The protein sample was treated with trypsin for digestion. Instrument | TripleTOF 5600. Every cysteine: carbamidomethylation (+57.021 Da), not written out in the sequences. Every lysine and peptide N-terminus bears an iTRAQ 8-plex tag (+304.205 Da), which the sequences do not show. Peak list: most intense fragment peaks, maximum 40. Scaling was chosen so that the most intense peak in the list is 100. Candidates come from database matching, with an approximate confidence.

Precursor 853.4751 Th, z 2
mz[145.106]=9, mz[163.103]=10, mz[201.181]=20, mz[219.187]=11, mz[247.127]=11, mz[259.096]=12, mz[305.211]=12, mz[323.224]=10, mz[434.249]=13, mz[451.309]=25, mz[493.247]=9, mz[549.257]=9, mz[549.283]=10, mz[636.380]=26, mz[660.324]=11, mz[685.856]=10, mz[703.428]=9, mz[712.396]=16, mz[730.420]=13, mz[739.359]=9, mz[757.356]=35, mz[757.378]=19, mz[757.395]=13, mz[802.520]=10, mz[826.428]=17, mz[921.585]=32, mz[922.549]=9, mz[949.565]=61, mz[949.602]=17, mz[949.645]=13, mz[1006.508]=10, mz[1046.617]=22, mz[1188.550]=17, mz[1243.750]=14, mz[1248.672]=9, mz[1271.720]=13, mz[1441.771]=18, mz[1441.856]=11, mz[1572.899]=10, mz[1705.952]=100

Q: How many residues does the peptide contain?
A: 12 residues long.

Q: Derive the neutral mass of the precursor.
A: Subtract 1.00728 from the m/z and multiply the result by 2: 1704.936 Da.

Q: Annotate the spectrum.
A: 247.127: y2, 660.324: y6, 757.378: y7, 703.428: b3, 802.520: b4, 949.565: b5, 1046.617: b6, 1271.720: b8, 636.380: b8 2+, 730.420: b10 2+, 1572.899: b11, 739.359: y7-H2O, 921.585: a5, 305.211: cleaved tag

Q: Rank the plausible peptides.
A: RLEVFPPQSTLD, 99%

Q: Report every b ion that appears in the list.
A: b3, b4, b5, b6, b8, b10 and b11.